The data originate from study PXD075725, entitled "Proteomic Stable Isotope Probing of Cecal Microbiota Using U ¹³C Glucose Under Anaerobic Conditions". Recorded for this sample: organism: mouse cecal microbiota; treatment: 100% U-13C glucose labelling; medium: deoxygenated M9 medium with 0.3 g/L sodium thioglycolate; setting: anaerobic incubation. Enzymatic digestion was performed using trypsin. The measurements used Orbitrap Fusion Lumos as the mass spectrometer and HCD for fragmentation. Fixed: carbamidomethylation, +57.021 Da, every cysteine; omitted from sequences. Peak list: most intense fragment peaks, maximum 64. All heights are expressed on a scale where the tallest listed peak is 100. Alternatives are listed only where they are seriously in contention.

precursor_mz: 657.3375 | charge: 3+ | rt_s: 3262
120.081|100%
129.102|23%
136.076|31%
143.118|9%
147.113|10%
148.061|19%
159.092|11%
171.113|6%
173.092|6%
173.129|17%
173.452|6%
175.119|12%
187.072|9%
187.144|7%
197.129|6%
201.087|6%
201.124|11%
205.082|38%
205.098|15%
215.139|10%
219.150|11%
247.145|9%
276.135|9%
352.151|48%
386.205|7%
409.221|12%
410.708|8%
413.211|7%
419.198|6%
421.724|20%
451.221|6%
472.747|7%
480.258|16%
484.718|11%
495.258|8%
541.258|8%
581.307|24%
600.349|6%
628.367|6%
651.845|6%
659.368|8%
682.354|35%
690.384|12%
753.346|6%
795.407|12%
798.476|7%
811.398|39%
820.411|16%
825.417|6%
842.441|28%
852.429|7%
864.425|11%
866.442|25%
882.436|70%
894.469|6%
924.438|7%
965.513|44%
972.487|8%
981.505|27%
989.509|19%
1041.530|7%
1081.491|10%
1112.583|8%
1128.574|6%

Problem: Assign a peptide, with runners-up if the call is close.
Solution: {"TEKNLANAFVAETTAYAR": "high"}

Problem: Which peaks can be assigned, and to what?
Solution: y1 175.12; y3 409.22; y4 480.26; y5 581.31; y6 682.35; y7 811.40; y8 882.44; y9 981.51; y10 1128.57; b7²⁺ 386.21; b8 842.44; b8²⁺ 421.72; b9 989.51; b9²⁺ 495.26; y8-H2O 864.43; b8-NH3 825.42; b8-NH3²⁺ 413.21; b9-NH3 972.49; internal VA-CO 143.12; internal VA 171.11; internal TA 173.09; internal AE 201.09; internal FV-CO 219.15; internal FV 247.15; Imm-F 120.08; Imm-Y 136.08

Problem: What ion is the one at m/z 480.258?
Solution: m/z 480.258 = y4; the last 4 residues (AYAR), charge 1+.